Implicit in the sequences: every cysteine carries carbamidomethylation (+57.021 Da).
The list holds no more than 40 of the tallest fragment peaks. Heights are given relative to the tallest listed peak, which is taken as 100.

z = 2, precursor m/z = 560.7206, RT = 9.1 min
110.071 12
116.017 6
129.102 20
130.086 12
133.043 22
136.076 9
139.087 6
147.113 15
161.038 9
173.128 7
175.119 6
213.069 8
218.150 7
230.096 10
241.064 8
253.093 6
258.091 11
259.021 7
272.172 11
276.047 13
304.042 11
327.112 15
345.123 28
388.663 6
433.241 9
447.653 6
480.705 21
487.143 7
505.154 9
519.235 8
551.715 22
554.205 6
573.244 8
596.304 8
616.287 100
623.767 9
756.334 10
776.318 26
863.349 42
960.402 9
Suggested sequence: CPSCPSCPR
Conf.: near certain
Modifications: only the fixed ones | Theoretical neutral mass: 1119.4260 Da | Intensity explained: 63% | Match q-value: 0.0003 | Neutral mass: 1119.427 Da | Stretches of unproven order: S6-C7
Ion assignments: {"y5": 616.287, "y7": 863.349, "b3": 345.123, "y6": 776.318, "precursor-H2O^2": 551.715, "a1": 133.043, "y8^2": 480.705, "b3-H2O": 327.112, "y2": 272.172, "b2": 258.091, "a2": 230.096, "y8": 960.402, "b4": 505.154, "y4": 519.235, "b4-H2O": 487.143, "y1": 175.119, "y6^2": 388.663}

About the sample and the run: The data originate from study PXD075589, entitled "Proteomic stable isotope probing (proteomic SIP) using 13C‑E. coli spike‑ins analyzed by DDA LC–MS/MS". Sample conditions: organism: mouse gut microbiome with Escherichia coli spike-in; material: feces peptides spiked with E. coli peptides; treatment: 13C-labeled E. coli peptide spike-in; dose: 2 atom% 13C. Protein cleavage by trypsin. The mass spectrometer used was Orbitrap Fusion, with HCD as the fragmentation method.